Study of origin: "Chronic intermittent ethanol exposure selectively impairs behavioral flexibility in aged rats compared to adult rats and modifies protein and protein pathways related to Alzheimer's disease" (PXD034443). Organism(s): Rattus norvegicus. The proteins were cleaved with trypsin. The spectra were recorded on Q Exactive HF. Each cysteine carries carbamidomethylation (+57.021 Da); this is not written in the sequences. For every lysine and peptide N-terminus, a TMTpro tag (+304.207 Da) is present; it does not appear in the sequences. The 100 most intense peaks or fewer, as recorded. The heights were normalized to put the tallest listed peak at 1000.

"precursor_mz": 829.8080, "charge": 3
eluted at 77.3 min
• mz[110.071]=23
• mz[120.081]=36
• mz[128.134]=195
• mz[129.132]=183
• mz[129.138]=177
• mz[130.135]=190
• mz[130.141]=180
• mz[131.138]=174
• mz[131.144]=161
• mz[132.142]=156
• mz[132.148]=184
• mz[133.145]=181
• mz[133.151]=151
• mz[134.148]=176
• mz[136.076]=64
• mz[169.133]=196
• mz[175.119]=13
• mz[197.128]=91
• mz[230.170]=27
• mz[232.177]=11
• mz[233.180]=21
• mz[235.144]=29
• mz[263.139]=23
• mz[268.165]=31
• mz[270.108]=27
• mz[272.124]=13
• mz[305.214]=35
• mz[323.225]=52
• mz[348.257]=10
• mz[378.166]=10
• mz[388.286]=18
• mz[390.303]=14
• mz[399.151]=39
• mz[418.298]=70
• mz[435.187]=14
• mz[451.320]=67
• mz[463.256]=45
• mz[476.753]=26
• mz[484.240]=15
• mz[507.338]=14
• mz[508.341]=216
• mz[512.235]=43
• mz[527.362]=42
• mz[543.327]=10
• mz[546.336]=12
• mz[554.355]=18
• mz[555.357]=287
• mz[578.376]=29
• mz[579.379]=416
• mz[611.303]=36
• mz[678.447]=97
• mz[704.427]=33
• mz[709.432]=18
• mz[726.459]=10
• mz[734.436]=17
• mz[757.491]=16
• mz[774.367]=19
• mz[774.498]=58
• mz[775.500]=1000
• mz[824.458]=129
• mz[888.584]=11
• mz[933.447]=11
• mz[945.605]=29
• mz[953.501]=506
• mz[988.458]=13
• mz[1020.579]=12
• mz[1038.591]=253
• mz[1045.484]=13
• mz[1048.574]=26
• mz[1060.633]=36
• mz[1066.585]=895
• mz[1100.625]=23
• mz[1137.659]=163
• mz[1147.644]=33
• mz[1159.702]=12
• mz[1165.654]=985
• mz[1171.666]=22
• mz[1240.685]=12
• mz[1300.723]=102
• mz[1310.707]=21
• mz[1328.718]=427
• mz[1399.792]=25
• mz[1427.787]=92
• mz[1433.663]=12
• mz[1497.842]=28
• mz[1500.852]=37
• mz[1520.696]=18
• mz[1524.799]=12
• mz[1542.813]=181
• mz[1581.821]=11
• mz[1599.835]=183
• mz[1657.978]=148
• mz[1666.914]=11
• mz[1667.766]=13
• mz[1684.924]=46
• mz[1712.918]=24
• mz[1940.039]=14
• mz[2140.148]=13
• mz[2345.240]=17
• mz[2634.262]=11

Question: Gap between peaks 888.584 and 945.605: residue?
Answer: Here the gap is 57.021, a match for glycine (G) with its residue mass of 57.021.

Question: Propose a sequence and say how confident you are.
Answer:
* LHPGDELVYVDGIPVAGK	99%

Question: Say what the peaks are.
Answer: immonium H 110.071, reporter 128.134, reporter 129.132, reporter 129.138, reporter 130.135, reporter 130.141, reporter 131.138, reporter 131.144, reporter 132.142, reporter 132.148, reporter 133.145, reporter 133.151, reporter 134.148, immonium Y 136.076, internal PV-CO 169.133, internal PV 197.128, internal VY-CO 235.144, internal VY 263.139, internal GIP 268.165, internal PGD 270.108, internal VDG 272.124, intact tag 305.214, internal YVD 378.166, a(1) 390.303, internal PGDE 399.151, b(1) 418.298, internal YVDG 435.187, y(1) 451.320, y(2) 508.341, internal PGDEL 512.235, a(2) 527.362, b(2) 555.357, y(3) 579.379, internal PGDELV 611.303, y(4) 678.447, b(4) 709.432, y(5) 775.500, b(5) 824.458, y(6) 888.584, y(7) 945.605, b(6) 953.501, a(7) 1038.591, b(7)-H2O 1048.574, y(8) 1060.633, b(7) 1066.585, a(8) 1137.659, b(8)-H2O 1147.644, y(9) 1159.702, b(8) 1165.654, a(9) 1300.723, b(9)-H2O 1310.707, b(9) 1328.718, a(10) 1399.792, b(10) 1427.787, b(11)-H2O 1524.799, b(11) 1542.813, b(12)-H2O 1581.821, b(12) 1599.835, a(13) 1684.924, b(13) 1712.918

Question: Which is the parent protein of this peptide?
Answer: Membrane-associated guanylate kinase, WW and PDZ domain-containing protein 2 (Magi2, O88382), residues 819 to 836.

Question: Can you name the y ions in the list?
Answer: y1, y2, y3, y4, y5, y6, y7, y8 and y9.